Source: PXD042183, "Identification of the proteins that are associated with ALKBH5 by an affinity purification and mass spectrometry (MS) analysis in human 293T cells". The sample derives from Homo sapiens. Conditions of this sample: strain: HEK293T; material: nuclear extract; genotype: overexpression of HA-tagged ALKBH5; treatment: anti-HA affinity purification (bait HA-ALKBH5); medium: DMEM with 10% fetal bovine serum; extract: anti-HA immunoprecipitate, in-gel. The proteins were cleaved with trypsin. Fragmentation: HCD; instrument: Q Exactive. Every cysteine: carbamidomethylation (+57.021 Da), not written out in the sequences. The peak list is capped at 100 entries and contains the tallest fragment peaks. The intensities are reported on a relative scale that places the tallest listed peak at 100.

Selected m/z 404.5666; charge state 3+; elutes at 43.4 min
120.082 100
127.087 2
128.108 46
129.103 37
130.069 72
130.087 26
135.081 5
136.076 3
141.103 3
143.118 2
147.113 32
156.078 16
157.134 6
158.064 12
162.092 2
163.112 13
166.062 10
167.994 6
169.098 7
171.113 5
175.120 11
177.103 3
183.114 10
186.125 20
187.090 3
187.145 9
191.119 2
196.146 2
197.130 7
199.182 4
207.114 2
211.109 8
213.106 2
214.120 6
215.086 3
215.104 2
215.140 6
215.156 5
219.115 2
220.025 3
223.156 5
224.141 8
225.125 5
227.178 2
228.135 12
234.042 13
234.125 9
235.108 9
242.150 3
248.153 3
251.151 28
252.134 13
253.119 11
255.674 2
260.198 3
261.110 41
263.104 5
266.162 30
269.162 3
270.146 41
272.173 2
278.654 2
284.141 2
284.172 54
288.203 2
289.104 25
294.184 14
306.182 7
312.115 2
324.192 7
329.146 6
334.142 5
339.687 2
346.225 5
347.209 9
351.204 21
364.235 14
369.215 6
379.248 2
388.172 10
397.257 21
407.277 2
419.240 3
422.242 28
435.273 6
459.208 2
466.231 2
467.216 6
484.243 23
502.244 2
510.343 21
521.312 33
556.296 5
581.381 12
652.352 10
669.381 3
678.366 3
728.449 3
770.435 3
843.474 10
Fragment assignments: 147.11 y1 +K, 284.17 y2 +H, 397.26 y3 +I, 510.34 y4 +L, 255.67 y4^2+, 581.38 y5 +A, 728.45 y6 +F, 843.47 y7 +D, 422.24 y7^2+, 270.15 b2 +[Acetyl]-LN, 369.22 b3 +V, 484.24 b4 +D, 129.10 y1-18, 130.09 y1-17, 266.16 y2-18, 379.25 y3-18, 252.13 b2-18, 253.12 b2-17, 351.20 b3-18, 466.23 b4-18, 467.22 b4-17, 128.11 a1, 242.15 a2, 186.13 NV-28 internal, 191.12 FA-28 internal, 199.18 LI-28 internal, 214.12 NV internal, 215.10 VD internal, 219.12 FA internal, 223.16 IH-28 internal, 227.18 LI internal, 235.11 DF-28 internal, 251.15 IH internal, 263.10 DF internal, 329.15 NVD internal, 334.14 DFA internal, 364.24 LIH internal, 435.27 ALIH internal, 120.08 imm(F)
Leading candidate: [Acetyl]-LNVDFALIHK
Probability correct: 75%
Other contenders: none of these, 25%